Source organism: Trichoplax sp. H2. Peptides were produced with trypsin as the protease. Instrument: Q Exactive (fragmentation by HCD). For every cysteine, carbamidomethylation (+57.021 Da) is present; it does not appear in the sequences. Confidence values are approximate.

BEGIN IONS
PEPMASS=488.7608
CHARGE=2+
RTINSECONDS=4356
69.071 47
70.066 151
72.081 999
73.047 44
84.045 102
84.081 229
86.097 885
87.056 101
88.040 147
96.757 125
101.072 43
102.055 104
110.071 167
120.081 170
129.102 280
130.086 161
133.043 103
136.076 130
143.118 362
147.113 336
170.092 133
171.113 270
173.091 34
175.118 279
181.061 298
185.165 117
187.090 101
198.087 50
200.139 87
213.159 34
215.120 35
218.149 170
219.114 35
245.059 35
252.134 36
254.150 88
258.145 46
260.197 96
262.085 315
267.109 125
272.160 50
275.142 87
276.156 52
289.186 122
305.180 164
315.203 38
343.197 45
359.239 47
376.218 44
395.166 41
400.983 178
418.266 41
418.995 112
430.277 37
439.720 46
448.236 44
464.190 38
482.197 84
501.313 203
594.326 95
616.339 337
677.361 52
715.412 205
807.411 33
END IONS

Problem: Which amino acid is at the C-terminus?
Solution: Lysine, written K.

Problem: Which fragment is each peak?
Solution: immonium V (72.08); immonium L/I (86.10); a2 (143.12); y1 (147.11); y1-H2O (129.10); b2 (171.11); immonium K-NH3 (84.08); y2 (218.15); y3 (305.18); y1-NH3 (130.09); immonium E (102.06); immonium C(cam) (133.04); immonium E-H2O (84.05); y2-H2O (200.14); y6 (677.36); a3 (272.16); y4 (418.27)

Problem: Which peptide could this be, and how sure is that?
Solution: {"VAECVISAK": "confident"}

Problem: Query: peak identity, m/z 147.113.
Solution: At m/z 147.113 the ion is y1, which denotes the last residue (K), charge 1+.

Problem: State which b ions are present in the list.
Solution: b2.